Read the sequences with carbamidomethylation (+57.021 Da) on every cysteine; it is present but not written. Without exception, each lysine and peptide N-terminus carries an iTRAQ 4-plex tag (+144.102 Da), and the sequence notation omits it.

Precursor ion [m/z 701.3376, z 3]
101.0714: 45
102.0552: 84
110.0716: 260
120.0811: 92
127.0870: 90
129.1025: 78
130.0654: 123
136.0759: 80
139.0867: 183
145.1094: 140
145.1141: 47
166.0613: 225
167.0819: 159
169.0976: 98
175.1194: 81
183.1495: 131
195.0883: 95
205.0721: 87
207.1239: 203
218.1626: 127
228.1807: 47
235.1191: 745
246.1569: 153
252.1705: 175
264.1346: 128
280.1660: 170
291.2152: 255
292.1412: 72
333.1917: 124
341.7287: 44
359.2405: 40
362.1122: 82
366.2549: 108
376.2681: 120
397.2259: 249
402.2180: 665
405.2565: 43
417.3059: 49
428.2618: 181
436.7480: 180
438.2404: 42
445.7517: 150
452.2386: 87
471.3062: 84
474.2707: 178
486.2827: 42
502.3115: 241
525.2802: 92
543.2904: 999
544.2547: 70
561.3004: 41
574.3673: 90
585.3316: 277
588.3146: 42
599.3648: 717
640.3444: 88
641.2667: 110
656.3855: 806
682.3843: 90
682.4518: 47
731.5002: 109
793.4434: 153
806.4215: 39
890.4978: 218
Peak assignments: {"291.2152": "y1", "405.2565": "y2", "502.3115": "y3", "599.3648": "y4", "656.3855": "y5", "793.4434": "y6", "397.2259": "y6++", "890.4978": "y7", "445.7517": "y7++", "246.1569": "b1", "359.2405": "b2", "641.2667": "b4", "585.3316": "y10-H3PO4++", "682.3843": "y12-H3PO4++", "428.2618": "b3-H3PO4", "543.2904": "b4-H3PO4", "640.3444": "b5-H3PO4", "218.1626": "a1", "195.0883": "HG internal", "207.1239": "PH-CO internal", "235.1191": "PH internal", "292.1412": "PHG internal", "362.1122": "PPS(+79.97) internal", "110.0716": "imm. H", "145.1094": "cleaved tag"}
Peptide: TLS(+79.97)DPPS(+79.97)PLPHGPPNK
Confidence: confident
Intensity explained: 60% | Bond coverage: 10 of 15 | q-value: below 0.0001 | Source protein: Arf-GAP with SH3 domain, ANK repeat and PH domain-containing protein 1 (Asap1, Q9QWY8) | Location: 852-867 | Organism: Mus musculus | Neutral mass: 2100.991 Da | Residues the ladder does not order: S3-D4, P5-L9

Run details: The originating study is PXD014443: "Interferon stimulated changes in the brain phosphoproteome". Species of origin: Mus musculus. The sample: material: primary astrocytes; extract: singly phosphorylated peptides; fraction: 2. Proteins were proteolysed with trypsin. Measured on Q Exactive.